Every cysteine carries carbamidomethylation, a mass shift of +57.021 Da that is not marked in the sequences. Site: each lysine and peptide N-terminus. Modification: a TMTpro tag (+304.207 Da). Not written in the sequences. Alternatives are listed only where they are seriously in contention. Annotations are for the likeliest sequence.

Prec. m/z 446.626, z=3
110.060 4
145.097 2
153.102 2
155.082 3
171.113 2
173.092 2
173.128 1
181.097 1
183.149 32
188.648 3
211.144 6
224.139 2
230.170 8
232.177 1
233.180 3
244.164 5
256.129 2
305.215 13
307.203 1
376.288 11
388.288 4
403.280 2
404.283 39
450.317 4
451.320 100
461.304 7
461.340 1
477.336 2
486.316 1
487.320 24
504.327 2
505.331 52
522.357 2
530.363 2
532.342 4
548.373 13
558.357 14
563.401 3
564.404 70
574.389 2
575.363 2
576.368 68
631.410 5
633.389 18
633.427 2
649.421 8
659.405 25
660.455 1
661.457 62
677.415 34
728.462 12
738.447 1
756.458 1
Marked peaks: 451.320 y1 | 564.404 y2 | 661.457 y3 | 404.283 b1 | 505.331 b2 | 576.368 b3 | 677.415 b4 | 487.320 b2-H2O | 558.357 b3-H2O | 659.405 b4-H2O | 756.458 b5-H2O | 376.288 a1 | 477.336 a2 | 548.373 a3 | 649.421 a4 | 145.097 int(TA-CO) | 155.082 int(TA-H2O) | 173.092 int(TA) | 183.149 int(PL-CO) | 211.144 int(PL) | 305.215 whole tag
Assignment: VTATPLK, 99%
Formula: C49[13C]14H110N10[15N]4O16 | Monoisotopic mass: 1336.8575 Da | Matched intensity: 84% | Cleavages seen: 6 of 6 | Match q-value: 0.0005 | Residues the ladder does not order: none

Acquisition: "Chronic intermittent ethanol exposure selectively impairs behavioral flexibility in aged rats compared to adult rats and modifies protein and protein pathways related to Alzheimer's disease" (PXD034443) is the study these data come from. Sample: Rattus norvegicus. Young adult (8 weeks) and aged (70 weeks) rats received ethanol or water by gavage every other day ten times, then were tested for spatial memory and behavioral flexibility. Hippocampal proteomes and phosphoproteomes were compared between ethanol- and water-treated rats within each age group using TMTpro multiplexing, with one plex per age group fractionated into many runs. Sample conditions: material: hippocampus; time: young adult (8 weeks old at start); tmt mix: ethanol gavage and water gavage rats; fraction: 14. Digested with trypsin. Instrument | Q Exactive HF.